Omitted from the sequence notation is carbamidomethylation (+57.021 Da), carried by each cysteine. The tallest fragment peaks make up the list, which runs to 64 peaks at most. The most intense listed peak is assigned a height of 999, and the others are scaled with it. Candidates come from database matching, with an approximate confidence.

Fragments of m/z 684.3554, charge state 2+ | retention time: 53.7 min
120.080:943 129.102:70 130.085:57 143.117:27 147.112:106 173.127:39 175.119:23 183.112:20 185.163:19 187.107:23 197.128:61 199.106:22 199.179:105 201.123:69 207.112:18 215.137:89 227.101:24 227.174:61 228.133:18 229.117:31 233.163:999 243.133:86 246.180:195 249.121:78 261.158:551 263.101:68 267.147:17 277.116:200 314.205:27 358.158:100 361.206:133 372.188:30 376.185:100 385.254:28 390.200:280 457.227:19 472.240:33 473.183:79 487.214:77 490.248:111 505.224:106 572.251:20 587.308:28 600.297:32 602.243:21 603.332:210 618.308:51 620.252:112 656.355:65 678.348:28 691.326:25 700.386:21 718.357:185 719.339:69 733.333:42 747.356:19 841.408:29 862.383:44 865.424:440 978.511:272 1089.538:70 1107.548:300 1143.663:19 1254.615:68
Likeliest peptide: LFEIFDLEDVK
Estimated confidence: 99%
Competing matches: none in contention
PTMs: none
Chemical formula: C65H98N12O20
Monoisotopic mass: 1366.7020 Da
Intensity explained: 83%
Backbone bonds with an ion: 10 of 10
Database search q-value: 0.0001
Precursor neutral mass: 1366.696 Da
Identified fragments:
233.16  a2
120.08  imm F
261.16  b2
865.42  y7
1107.55  y9
390.20  b3
978.51  y8
603.33  y5
277.12  internal FE
246.18  y2
718.36  y6
361.21  y3
490.25  y4
147.11  y1
505.22  internal EIFD
358.16  internal DLE
376.19  internal IFD
215.14  internal EI-CO
243.13  internal EI
473.18  internal DLED
249.12  internal FE-CO
1089.54  y9-H2O
129.10  y1-H2O
201.12  internal DL-CO
263.10  internal FD
1254.62  y10
130.09  y1-NH3
472.24  y4-H2O
229.12  internal DL
372.19  b3-H2O
457.23  internal LEDV

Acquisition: Protein cleavage by trypsin. For these measurements the instrument was Orbitrap Exploris 480 and fragmentation was done by HCD.